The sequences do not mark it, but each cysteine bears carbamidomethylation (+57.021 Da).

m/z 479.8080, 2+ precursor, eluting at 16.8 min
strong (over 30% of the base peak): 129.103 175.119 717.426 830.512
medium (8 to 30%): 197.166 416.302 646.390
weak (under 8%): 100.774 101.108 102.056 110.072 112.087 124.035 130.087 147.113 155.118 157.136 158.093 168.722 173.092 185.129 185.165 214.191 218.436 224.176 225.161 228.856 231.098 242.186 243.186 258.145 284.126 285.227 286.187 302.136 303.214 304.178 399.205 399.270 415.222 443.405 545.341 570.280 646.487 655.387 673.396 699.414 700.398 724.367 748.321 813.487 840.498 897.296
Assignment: KLATEIKR
How sure: 0.99
Next best: none found
Formula: C42H79N13O12
Mass error: +4.5 ppm
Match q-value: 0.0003
Peak annotations:
717.426  y6
830.512  y7
175.119  y1
646.390  y5
416.302  y3
224.176  b2-H2O
101.108  a1
700.398  y6-NH3
286.187  y2-NH3
545.341  y4
813.487  y7-NH3
225.161  b2-NH3
242.186  b2
284.126  internal ATE-H2O
699.414  y6-H2O
302.136  internal ATE
415.222  internal LATE
399.270  y3-NH3
112.087  immonium R-NH3
102.056  immonium E
173.092  internal AT
158.093  y1-NH3
185.129  internal LA
231.098  internal TE
303.214  y2
285.227  a3
214.191  a2

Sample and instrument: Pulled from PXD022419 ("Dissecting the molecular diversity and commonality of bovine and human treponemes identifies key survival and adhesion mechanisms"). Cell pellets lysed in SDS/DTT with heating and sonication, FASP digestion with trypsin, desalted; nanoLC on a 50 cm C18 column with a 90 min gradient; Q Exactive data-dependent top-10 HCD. The sample: material: cell pellet. enzyme=trypsin. MS/MS acquired on Q Exactive.